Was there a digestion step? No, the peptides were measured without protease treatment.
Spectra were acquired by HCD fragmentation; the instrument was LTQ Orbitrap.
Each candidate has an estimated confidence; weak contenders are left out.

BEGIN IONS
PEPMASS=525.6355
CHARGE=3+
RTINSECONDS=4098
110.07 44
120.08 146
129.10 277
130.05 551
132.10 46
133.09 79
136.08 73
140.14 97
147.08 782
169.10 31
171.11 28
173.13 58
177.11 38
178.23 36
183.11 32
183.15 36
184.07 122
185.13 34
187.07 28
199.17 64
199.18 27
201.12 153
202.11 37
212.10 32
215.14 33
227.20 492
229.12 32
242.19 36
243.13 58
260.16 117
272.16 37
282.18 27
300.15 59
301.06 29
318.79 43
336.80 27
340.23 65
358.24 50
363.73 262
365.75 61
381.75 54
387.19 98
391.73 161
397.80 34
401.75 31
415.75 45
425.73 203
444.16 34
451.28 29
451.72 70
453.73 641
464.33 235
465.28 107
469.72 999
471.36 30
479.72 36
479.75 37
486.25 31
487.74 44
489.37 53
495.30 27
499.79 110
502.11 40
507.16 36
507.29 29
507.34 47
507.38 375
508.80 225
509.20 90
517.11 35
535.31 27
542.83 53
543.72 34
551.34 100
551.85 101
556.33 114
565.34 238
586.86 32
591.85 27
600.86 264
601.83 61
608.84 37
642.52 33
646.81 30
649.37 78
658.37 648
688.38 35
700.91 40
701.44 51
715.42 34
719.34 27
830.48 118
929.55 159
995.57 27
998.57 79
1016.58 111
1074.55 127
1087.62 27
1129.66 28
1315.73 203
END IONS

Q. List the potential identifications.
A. {"LKGRVFEVSLADLQ": "confident"}

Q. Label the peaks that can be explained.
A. y(1) at 147.08; y(2) at 260.16; b(2) at 242.19; b(6) at 701.44; b(7) at 830.48; b(7)++ at 415.75; b(8) at 929.55; b(8)++ at 465.28; b(9) at 1016.58; b(9)++ at 508.80; b(10) at 1129.66; b(10)++ at 565.34; b(11)++ at 600.86; b(12) at 1315.73; b(12)++ at 658.37; y(1)-NH3 at 130.05; y(2)-NH3 at 243.13; b(3)-NH3 at 282.18; b(9)-H2O at 998.57; b(9)-H2O++ at 499.79; b(10)-H2O++ at 556.33; b(11)-H2O++ at 591.85; b(12)-H2O++ at 649.37; int. SLA at 272.16; int. LAD at 300.15; int. SLAD at 387.19; imm(F) at 120.08

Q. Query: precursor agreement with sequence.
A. Calculation gives m/z 525.6349, hence an error of +1.2 ppm.

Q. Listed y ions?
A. y1 and y2.

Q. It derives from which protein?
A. Small ribosomal subunit protein eS1 (RPS3A, P61247), residues 62 to 75.